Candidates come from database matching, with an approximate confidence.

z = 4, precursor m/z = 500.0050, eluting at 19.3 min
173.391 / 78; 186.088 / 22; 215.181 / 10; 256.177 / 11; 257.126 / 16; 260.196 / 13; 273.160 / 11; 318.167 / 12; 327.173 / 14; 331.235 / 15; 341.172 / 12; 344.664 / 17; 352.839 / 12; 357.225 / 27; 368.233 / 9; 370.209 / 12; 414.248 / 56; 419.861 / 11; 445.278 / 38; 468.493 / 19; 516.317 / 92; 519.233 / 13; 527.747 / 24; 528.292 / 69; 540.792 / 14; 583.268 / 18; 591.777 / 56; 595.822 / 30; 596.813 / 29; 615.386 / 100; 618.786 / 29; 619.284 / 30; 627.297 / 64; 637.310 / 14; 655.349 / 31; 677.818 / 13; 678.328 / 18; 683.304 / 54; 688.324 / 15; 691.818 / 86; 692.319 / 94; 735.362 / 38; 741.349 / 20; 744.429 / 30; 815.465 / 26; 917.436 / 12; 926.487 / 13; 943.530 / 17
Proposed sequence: RVTGNC[Carbamidomethyl]TQHQAEVANAIK, probability 99%
PTMs: carbamidomethylation on C6; From protein: Small ribosomal subunit protein bS18 (rpsR, A0A0D8FV83); Taxon: Ferrimicrobium acidiphilum
Ions assigned:
260.196,y2
331.235,y3
445.278,y4
516.317,y5
615.386,y6
744.429,y7
815.465,y8
943.530,y9
540.792,y10^2
655.349,y12^2
735.362,y13^2
256.177,b2
357.225,b3
414.248,b4
528.292,b5
688.324,b6
344.664,b6^2
917.436,b8
527.747,b9^2
591.777,b10^2
627.297,b11^2
691.818,b12^2
741.349,b13^2
926.487,y9-NH3
595.822,y11-H2O^2
519.233,b9-NH3^2
583.268,b10-NH3^2
618.786,b11-NH3^2
683.304,b12-NH3^2
186.088,internal AN
257.126,internal ANA
370.209,internal ANAI
619.284,b11-NH3^2 isotope
692.319,b12^2 isotope

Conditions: The specimen is from Ferrimicrobium acidiphilum DSM 19497. Protease for the digest: trypsin. For these measurements the instrument was Orbitrap Fusion and fragmentation was done by HCD.